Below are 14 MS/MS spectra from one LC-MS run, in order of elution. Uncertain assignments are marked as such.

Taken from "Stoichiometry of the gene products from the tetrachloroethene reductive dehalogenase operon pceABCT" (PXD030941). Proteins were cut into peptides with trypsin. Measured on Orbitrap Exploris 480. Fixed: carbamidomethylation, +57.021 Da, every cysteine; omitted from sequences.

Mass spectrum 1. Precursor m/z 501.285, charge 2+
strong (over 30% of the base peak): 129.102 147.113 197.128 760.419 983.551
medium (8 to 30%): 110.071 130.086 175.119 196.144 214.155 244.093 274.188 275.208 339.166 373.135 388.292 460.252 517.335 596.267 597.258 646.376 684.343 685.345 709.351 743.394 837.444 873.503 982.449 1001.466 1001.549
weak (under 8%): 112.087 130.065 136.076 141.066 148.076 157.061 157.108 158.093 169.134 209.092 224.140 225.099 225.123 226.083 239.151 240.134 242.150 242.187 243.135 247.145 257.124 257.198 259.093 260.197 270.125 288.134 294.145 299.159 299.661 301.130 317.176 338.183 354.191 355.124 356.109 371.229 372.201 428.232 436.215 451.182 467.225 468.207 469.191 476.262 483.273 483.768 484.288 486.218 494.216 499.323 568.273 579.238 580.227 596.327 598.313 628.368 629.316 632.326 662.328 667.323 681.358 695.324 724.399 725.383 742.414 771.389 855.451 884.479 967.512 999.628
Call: QLNEELKK
Reliability: confident
Share of listed intensity explained: 53%
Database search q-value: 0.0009
Stretches of unproven order: none
Peak labels: 129.102 (y1-H2O), 130.086 (y1-NH3), 147.113 (y1), 214.155 (a2), 224.140 (b2-H2O), 225.123 (b2-NH3), 226.083 (internal NE-H2O), 242.150 (b2), 242.187 (internal LK), 243.135 (internal EL), 244.093 (internal NE), 257.198 (y2-H2O), 259.093 (internal EE), 275.208 (y2), 338.183 (b3-H2O), 339.166 (b3-NH3), 355.124 (internal NEE-H2O), 371.229 (internal ELK), 372.201 (y6-NH3++), 373.135 (internal NEE), 388.292 (y3), 428.232 (b7++), 467.225 (b4-H2O), 468.207 (b4-NH3), 486.218 (internal LNEE), 499.323 (y4-H2O), 517.335 (y4), 596.267 (b5-H2O), 628.368 (y5-H2O), 646.376 (y5), 709.351 (b6-H2O), 742.414 (y6-H2O), 743.394 (y6-NH3), 760.419 (y6), 837.444 (b7-H2O), 855.451 (b7), 873.503 (y7)

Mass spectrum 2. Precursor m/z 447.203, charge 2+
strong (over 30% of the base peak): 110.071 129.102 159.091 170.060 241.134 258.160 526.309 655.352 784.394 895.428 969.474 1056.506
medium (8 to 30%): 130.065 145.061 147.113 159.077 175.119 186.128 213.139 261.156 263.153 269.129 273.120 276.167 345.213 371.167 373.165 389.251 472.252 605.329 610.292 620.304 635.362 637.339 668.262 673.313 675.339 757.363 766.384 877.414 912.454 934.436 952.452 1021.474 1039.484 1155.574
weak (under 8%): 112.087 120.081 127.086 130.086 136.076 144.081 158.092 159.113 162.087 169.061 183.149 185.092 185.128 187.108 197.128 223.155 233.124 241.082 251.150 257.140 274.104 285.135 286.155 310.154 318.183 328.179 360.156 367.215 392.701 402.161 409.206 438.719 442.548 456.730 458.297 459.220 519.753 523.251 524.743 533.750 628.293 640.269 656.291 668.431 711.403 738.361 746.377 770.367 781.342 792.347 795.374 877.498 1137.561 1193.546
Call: TGDPFDNK
Reliability: probable
Share of listed intensity explained: 9%
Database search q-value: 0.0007
Stretches of unproven order: F5-D6
Peak labels: 120.081 (imm(F)), 129.102 (y1-H2O), 130.086 (y1-NH3), 147.113 (y1), 159.077 (b2), 261.156 (y2), 274.104 (b3), 523.251 (y4), 620.304 (y5), 792.347 (y7)
Probably co-isolated: WVSGQEEHITR [z=3] - 175.119 (y1), 276.167 (y2), 286.155 (b2), 389.251 (y3), 526.309 (y4), 655.352 (y5), 784.394 (y6), 912.454 (y7), 969.474 (y8), 1056.506 (y9), 1155.574 (y10)

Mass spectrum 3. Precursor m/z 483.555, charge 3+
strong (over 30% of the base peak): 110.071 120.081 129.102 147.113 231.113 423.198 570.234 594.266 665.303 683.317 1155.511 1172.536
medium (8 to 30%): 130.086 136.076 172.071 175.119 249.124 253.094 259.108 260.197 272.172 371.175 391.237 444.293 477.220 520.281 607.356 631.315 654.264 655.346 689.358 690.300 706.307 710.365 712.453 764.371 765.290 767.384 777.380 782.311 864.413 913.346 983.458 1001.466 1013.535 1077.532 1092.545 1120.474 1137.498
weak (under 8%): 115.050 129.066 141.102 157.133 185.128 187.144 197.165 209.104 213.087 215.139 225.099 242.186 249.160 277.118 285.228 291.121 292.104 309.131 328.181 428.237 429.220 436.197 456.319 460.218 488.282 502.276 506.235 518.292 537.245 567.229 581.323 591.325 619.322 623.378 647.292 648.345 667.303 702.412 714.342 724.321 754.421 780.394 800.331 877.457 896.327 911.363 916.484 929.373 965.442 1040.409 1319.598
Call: EFGNHSEQEMIK
Reliability: confident
Share of listed intensity explained: 35%
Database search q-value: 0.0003
Stretches of unproven order: G3-N4, E7-Q8
Peak labels: 110.071 (imm(H)), 120.081 (imm(F)), 129.102 (y1-H2O), 130.086 (y1-NH3), 147.113 (y1), 242.186 (y2-H2O), 249.124 (a2), 259.108 (b2-H2O), 260.197 (y2), 277.118 (b2), 309.131 (internal GNH), 391.237 (y3), 520.281 (y4), 567.229 (b5-H2O), 631.315 (y5-NH3), 654.264 (b6-H2O), 777.380 (y6), 864.413 (y7), 911.363 (b8-H2O), 929.373 (b8), 983.458 (y8-H2O), 1001.466 (y8), 1040.409 (b9-H2O), 1155.511 (y10-NH3), 1172.536 (y10), 1319.598 (y11)
Probably co-isolated: HADVM(ox)IVAGTCTR [z=3] - 175.119 (y1), 209.104 (b2), 423.198 (b4), 436.197 (y3), 537.245 (y4), 570.234 (b5), 594.266 (y5), 665.303 (y6), 683.317 (b6), 764.371 (y7), 877.457 (y8)

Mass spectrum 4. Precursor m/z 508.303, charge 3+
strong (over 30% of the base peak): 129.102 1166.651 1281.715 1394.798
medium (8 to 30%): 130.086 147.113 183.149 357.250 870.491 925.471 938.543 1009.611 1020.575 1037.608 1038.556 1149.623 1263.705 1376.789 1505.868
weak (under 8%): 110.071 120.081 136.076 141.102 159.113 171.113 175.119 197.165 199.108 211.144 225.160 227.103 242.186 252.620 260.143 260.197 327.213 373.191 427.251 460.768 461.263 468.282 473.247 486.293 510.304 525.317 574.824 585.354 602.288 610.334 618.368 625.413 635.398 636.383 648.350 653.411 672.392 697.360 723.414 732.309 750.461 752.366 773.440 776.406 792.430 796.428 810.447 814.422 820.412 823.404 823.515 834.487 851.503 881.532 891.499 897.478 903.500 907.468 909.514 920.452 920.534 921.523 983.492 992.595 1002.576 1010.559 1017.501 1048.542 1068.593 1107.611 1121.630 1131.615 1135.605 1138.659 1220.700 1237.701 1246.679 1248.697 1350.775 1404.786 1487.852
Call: KLGRPTPTSVEPIK
Reliability: confident
Share of listed intensity explained: 71%
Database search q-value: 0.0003
Stretches of unproven order: G3-R4, P5-T6
Peak labels: 129.102 (y1-H2O), 130.086 (y1-NH3), 141.102 (b3-H2O++), 147.113 (y1), 171.113 (internal LG), 183.149 (internal PI-CO), 199.108 (internal PT), 211.144 (internal PI), 225.160 (b2-NH3), 227.103 (internal EP), 242.186 (b2), 260.197 (y2), 327.213 (internal LGR), 357.250 (y3), 460.768 (b9-H2O++), 461.263 (b9-NH3++), 468.282 (y4-H2O), 486.293 (y4), 510.304 (b10-H2O++), 574.824 (b11-H2O++), 625.413 (a6), 635.398 (b6-H2O), 636.383 (b6-NH3), 653.411 (b6), 672.392 (y6), 750.461 (b7), 773.440 (y7), 823.515 (a8), 834.487 (b8-NH3), 851.503 (b8), 870.491 (y8), 920.534 (b9-H2O), 921.523 (b9-NH3), 938.543 (b9), 1009.611 (a10), 1020.575 (b10-NH3), 1037.608 (b10), 1068.593 (y10), 1138.659 (a11), 1149.623 (b11-NH3), 1166.651 (b11), 1246.679 (b12-NH3), 1263.705 (b12), 1281.715 (y12), 1376.789 (b13), 1394.798 (y13)

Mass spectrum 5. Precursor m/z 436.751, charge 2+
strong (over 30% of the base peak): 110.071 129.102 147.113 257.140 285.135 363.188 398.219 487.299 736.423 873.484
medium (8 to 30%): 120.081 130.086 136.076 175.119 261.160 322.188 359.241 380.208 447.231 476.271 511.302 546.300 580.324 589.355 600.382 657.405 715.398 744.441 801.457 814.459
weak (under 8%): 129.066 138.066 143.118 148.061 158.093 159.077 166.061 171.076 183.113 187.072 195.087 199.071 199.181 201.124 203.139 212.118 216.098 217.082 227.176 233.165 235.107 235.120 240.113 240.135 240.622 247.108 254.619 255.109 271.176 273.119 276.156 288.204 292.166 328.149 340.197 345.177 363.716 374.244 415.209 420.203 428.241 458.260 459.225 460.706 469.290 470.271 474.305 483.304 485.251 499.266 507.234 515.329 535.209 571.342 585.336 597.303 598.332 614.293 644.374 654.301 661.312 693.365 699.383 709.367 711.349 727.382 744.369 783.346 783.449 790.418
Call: AGSGIQALR
Reliability: confident
Share of listed intensity explained: 15%
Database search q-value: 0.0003
Stretches of unproven order: none
Peak labels: 129.066 (b2), 158.093 (y1-NH3), 175.119 (y1), 216.098 (b3), 255.109 (b4-H2O), 271.176 (y2-NH3), 273.119 (b4), 288.204 (y2), 359.241 (y3), 363.716 (y7-H2O++), 428.241 (prec-NH3++), 469.290 (y4-H2O), 470.271 (y4-NH3), 487.299 (y4), 600.382 (y5), 657.405 (y6), 744.441 (y7), 783.449 (y8-H2O), 801.457 (y8)
Probably co-isolated: HFIISEK [z=2] - 147.113 (y1), 276.156 (y2), 285.135 (b2), 363.188 (y3), 398.219 (b3), 476.271 (y4), 511.302 (b4), 589.355 (y5), 598.332 (b5), 727.382 (b6), 736.423 (y6)

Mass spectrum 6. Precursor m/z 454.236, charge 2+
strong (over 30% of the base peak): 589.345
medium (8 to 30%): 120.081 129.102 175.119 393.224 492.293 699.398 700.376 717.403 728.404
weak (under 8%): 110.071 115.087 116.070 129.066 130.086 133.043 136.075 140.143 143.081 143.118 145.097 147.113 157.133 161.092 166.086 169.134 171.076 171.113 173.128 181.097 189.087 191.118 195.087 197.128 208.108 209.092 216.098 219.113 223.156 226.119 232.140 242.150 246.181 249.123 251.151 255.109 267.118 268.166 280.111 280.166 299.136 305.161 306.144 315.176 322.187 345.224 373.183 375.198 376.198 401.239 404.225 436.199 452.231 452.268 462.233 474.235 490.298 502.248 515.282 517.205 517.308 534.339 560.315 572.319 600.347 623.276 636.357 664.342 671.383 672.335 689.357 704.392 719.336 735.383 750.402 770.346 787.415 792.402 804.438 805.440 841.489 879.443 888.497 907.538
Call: AFESQLGR
Reliability: probable
Share of listed intensity explained: 10%
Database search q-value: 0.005
Stretches of unproven order: A1-F2, S4-Q5
Peak labels: 120.081 (imm(F)), 175.119 (y1), 191.118 (a2), 219.113 (b2), 232.140 (y2), 345.224 (y3), 560.315 (y5), 672.335 (y6-NH3), 689.357 (y6)

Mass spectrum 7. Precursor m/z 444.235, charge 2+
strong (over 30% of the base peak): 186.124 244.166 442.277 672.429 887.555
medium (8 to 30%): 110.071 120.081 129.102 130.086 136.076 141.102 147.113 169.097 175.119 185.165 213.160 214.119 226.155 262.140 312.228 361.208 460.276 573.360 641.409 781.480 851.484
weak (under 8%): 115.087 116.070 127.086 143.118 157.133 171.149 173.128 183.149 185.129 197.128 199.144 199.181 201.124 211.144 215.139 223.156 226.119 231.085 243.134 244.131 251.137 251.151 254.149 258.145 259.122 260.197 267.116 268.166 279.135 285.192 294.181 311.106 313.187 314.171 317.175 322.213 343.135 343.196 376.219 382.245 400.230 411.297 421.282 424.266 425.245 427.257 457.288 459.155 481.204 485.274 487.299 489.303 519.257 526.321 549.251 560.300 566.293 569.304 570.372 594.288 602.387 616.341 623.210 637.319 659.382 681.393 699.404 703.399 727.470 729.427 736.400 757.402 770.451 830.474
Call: HIDDIFK
Reliability: probable
Share of listed intensity explained: 11%
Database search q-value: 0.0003
Stretches of unproven order: H1-I2
Peak labels: 110.071 (imm(H)), 120.081 (imm(F)), 129.102 (y1-H2O), 130.086 (y1-NH3), 147.113 (y1), 223.156 (a2), 251.151 (b2), 294.181 (y2), 481.204 (b4), 566.293 (a5), 594.288 (b5), 637.319 (y5)

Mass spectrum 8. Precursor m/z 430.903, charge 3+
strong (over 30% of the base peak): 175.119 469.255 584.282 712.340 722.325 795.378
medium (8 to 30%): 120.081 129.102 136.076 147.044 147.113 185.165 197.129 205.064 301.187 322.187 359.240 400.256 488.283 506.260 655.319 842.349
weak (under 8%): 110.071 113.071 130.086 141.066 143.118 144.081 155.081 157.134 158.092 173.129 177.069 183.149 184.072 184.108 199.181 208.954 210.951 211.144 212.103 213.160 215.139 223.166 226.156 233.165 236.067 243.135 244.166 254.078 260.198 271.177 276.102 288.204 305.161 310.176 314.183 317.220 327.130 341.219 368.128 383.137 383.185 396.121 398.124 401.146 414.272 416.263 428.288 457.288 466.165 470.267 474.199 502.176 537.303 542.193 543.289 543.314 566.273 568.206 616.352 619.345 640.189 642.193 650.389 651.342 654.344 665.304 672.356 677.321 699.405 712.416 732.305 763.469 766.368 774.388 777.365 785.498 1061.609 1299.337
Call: KVYDLEEIGPK
Reliability: probable
Share of listed intensity explained: 12%
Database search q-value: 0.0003
Stretches of unproven order: K1-D4
Peak labels: 129.102 (y1-H2O), 130.086 (y1-NH3), 136.076 (imm(Y)), 147.113 (y1), 211.144 (b2-NH3), 226.156 (y2-H2O), 244.166 (y2), 301.187 (y3), 310.176 (b5++), 414.272 (y4), 506.260 (b4), 543.314 (y5), 619.345 (b5), 654.344 (y6-H2O), 672.356 (y6)
Probably co-isolated: M(ox)GADFFR [z=2] - 175.119 (y1), 205.064 (b2), 276.102 (b3), 322.187 (y2), 469.255 (y3), 584.282 (y4), 655.319 (y5), 712.340 (y6)

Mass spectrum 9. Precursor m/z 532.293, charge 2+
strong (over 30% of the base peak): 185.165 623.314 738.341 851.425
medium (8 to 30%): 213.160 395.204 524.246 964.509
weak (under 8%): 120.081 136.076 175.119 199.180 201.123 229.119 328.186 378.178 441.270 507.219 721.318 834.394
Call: VIIDVEGYR
Reliability: confident
Share of listed intensity explained: 99%
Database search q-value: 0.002
Stretches of unproven order: G7-Y8
Peak labels: 136.076 (imm(Y)), 175.119 (y1), 185.165 (a2), 201.123 (internal ID-CO), 213.160 (b2), 229.119 (internal ID), 328.186 (internal IDV), 378.178 (y3-NH3), 395.204 (y3), 441.270 (b4), 507.219 (y4-NH3), 524.246 (y4), 623.314 (y5), 721.318 (y6-NH3), 738.341 (y6), 834.394 (y7-NH3), 851.425 (y7), 964.509 (y8)

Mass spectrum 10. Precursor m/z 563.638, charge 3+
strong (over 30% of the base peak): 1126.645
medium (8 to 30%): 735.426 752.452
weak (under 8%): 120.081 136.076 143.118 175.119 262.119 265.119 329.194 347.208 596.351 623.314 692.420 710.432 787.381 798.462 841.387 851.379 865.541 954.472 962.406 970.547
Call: IGGTGPLTGGAAIYGNAAK
Reliability: possible
Peak labels: 136.076 (imm(Y)), 143.118 (a2), 596.351 (b7), 623.314 (y6)

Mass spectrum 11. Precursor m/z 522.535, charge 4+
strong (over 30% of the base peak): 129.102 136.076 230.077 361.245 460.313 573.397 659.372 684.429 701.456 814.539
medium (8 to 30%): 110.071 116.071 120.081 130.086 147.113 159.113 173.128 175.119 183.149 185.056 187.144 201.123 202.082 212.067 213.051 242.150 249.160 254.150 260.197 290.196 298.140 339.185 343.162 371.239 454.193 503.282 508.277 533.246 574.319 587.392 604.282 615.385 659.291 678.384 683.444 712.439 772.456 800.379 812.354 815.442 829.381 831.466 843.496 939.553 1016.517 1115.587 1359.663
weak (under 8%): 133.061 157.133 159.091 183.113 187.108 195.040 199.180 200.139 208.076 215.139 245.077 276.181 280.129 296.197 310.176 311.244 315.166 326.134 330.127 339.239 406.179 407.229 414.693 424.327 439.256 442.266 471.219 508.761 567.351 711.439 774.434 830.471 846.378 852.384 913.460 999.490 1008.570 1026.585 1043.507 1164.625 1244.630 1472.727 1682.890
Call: YIKPILDEVSNHGIPTYK
Reliability: confident
Share of listed intensity explained: 21%
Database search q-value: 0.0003
Stretches of unproven order: Y1-K3, P4-I5, S10-N11, G13-I14, P15-T16
Peak labels: 110.071 (imm(H)), 129.102 (y1-H2O), 130.086 (y1-NH3), 136.076 (imm(Y)), 147.113 (y1), 249.160 (a2), 310.176 (y2), 508.277 (y4), 508.761 (y9++), 587.392 (a5), 615.385 (b5), 678.384 (y6), 711.439 (b6-NH3), 815.442 (y7), 843.496 (b7), 999.490 (y9-NH3), 1016.517 (y9), 1115.587 (y10), 1244.630 (y11), 1359.663 (y12), 1472.727 (y13), 1682.890 (y15)

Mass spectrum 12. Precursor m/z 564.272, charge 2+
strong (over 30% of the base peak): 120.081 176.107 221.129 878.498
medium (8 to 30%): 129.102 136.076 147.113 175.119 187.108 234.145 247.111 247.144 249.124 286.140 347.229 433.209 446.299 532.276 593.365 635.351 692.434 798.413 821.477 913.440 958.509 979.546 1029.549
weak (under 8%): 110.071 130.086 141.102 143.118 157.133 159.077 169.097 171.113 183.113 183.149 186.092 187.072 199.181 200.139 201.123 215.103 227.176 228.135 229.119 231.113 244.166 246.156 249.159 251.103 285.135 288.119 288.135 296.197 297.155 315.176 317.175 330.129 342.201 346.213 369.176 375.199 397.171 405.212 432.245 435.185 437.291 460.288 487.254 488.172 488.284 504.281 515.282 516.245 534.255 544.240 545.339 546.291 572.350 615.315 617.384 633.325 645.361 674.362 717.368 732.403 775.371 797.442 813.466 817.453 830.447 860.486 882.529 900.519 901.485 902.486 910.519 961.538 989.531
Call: DVDYFLEAR
Reliability: confident
Share of listed intensity explained: 27%
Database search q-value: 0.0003
Stretches of unproven order: D1-V2
Peak labels: 120.081 (imm(F)), 136.076 (imm(Y)), 175.119 (y1), 187.108 (a2), 215.103 (b2), 246.156 (y2), 330.129 (b3), 375.199 (y3), 488.284 (y4), 635.351 (y5), 798.413 (y6), 913.440 (y7)
Probably co-isolated: FTGEVFVLSK [z=2] - 147.113 (y1), 234.145 (y2), 249.124 (b2), 347.229 (y3), 435.185 (b4), 446.299 (y4), 534.255 (b5), 593.365 (y5), 692.434 (y6), 821.477 (y7), 878.498 (y8), 979.546 (y9)

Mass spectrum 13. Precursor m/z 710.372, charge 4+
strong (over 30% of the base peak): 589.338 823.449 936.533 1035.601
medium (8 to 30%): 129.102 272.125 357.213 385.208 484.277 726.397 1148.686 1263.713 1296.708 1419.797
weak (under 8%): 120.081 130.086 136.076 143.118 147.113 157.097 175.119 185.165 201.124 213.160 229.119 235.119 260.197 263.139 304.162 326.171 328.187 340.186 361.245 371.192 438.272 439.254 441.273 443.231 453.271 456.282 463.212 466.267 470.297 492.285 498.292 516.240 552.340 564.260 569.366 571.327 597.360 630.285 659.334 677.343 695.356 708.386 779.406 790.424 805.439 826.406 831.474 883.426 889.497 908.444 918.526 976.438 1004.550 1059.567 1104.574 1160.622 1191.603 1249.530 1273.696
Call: AQAVIAVGSCATDGAGIPGACEIKPIGVR
Reliability: possible
Peak labels: 175.119 (y1), 456.282 (y8++), 466.267 (b5-NH3), 1296.708 (y12)

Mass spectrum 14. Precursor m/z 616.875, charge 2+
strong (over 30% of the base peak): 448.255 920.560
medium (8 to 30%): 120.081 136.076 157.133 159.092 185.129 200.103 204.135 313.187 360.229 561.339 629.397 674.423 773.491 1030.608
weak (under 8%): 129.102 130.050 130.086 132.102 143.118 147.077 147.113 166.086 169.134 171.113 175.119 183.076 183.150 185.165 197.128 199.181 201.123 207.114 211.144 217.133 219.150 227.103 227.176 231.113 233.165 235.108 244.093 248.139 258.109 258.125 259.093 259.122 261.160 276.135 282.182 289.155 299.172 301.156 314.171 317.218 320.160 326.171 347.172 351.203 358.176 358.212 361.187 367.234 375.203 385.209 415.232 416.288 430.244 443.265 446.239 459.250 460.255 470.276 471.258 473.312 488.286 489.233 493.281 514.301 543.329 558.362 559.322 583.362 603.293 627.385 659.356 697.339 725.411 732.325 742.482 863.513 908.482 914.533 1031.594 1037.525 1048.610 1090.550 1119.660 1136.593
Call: IAQFVLLPFGK
Reliability: confident
Share of listed intensity explained: 63%
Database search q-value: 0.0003
Stretches of unproven order: none
Peak labels: 120.081 (imm(F)), 129.102 (y1-H2O), 130.086 (y1-NH3), 147.113 (y1), 157.133 (a2), 183.150 (internal LP-CO), 185.129 (b2), 199.181 (internal LL-CO), 200.103 (internal AQ), 204.135 (y2), 211.144 (internal LP), 227.176 (internal LL), 248.139 (internal QF-CO), 276.135 (internal QF), 313.187 (b3), 347.172 (internal AQF), 351.203 (y3), 358.212 (internal LPF), 360.229 (internal FVL), 375.203 (internal QFV), 415.232 (internal LPFG), 430.244 (y4-H2O), 446.239 (internal AQFV), 448.255 (y4), 460.255 (b4), 473.312 (internal FVLL), 488.286 (internal QFVL), 559.322 (b5), 561.339 (y5), 674.423 (y6), 773.491 (y7), 920.560 (y8), 1031.594 (y9-NH3), 1048.610 (y9), 1119.660 (y10)
Probably co-isolated: EEIPEVYAGDIAAAVGLK [z=3] - 259.093 (b2), 317.218 (y3), 416.288 (y4), 558.362 (y6), 629.397 (y7), 697.339 (b6), 742.482 (y8), 914.533 (y10)